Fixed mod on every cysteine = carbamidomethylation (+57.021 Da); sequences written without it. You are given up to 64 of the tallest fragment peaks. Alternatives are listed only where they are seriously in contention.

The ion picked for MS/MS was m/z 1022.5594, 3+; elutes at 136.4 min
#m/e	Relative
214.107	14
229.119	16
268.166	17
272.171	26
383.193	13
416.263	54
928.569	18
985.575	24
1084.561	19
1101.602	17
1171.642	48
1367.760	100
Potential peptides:
1. VEVGGIGTLEEILYGPAPVADGTANLIGALR	0.60
Fragment annotation:
y14: 1367.760
y4: 416.263
y12: 1171.642
y10: 985.575
b11: 1084.561
y9: 928.569
APV internal: 268.166
b2: 229.119
PVAD internal: 383.193

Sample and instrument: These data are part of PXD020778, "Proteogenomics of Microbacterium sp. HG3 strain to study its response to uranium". The biological material was derived from Microbacterium sp. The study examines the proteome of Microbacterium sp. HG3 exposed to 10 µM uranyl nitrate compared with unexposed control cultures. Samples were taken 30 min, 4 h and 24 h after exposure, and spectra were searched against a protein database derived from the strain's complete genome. Experimental condition: strain: HG3. Digestion enzyme: trypsin. Recorded on Q Exactive HF.